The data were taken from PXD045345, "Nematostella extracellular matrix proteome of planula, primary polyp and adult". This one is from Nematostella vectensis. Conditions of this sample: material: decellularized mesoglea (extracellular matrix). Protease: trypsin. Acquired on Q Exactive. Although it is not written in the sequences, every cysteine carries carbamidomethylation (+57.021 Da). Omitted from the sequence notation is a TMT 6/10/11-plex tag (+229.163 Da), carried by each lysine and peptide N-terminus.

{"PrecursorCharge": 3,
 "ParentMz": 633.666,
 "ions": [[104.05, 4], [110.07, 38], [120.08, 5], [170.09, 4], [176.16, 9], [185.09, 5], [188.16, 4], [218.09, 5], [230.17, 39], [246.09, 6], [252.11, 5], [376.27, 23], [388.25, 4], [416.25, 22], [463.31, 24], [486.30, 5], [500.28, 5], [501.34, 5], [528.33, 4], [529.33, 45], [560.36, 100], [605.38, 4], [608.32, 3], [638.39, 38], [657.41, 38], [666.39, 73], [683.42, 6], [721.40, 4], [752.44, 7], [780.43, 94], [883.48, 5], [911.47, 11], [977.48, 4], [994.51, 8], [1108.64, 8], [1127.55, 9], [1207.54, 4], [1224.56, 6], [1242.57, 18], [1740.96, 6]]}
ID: WLHNMTDDPPSK
Conf.: 99%
PTMs: only the fixed ones; Calculated monoisotopic mass: 1897.9762 Da; Explained intensity: 89%; Cleavages seen: 10 of 11; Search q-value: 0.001; Protein: NADH dehydrogenase [ubiquinone] 1 alpha subcomplex subunit 12 (NEMVEDRAFT_v1g181597, A7RT53); Location: 81-92; Taxon: Nematostella vectensis; Neutral mass: 1897.976 Da; Order not fixed by the main ion series: T6-D7
Fragment assignments: 104.05 is imm. M, 110.07 is imm. H, 185.09 is int. PS, 218.09 is int. NM-CO, 230.17 is intact tag, 246.09 is int. NM, 252.11 is int. HN, 376.27 is y1, 388.25 is a1, 416.25 is b1, 463.31 is y2, 501.34 is a2, 529.33 is b2, 560.36 is y3, 638.39 is a3, 657.41 is y4, 666.39 is b3, 752.44 is a4, 780.43 is b4, 883.48 is a5, 911.47 is b5, 994.51 is b6-H2O, 1127.55 is b7, 1224.56 is b8-H2O, 1242.57 is b8